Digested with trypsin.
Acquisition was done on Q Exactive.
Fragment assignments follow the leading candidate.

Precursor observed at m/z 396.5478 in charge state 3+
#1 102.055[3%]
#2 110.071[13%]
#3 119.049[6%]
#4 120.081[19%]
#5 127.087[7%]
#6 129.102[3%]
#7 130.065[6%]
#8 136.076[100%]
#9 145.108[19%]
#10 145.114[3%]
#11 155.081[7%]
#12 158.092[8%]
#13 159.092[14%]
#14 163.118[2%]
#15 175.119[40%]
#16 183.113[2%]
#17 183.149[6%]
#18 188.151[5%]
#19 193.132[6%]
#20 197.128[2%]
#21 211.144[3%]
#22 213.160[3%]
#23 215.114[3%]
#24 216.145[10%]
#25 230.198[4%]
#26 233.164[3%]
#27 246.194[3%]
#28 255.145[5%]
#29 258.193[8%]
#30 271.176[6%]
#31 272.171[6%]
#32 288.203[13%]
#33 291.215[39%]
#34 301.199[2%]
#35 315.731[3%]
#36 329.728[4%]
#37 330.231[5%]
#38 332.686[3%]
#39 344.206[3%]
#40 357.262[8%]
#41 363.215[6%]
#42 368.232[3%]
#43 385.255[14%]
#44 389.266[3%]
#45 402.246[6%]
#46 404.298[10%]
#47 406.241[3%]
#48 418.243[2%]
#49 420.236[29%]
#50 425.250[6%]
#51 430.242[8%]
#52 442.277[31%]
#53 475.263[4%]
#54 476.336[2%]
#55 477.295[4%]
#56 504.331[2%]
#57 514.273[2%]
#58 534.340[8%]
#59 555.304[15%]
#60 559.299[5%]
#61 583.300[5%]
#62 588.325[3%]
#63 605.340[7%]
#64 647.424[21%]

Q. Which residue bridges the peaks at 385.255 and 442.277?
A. The gap equals 57.022 and corresponds to glycine (G), which has a residue mass of 57.021.

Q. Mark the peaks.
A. y_1 +R = 175.119; y_2 +L = 288.203; y_3 +P = 385.255; y_3(2+) = 193.132; y_4 +G = 442.277; y_5 +Y = 605.340; b_1 +[+144.1021]-A = 216.145; b_2 +F = 363.215; b_3 +G = 420.236; b_4 +Y = 583.300; y_1-NH3 = 158.092; y_2-NH3 = 271.176; y_3-NH3 = 368.232; y_4-NH3 = 425.250; a_1 = 188.151; a_4 = 555.304; GP-CO internal = 127.087; GP internal = 155.081; PL-CO internal = 183.149; PL internal = 211.144; immonium F = 120.081; immonium Y = 136.076; intact tag = 145.108

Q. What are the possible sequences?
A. [+144.1021]-AFGYYGPLR (0.99)

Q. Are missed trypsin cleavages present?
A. None were missed.

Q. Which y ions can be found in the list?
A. y1, y2, y3, y4 and y5.

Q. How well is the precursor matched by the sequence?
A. -3.5 ppm, based on a calculated m/z of 396.5492.

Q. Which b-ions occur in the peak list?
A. b1, b2, b3 and b4.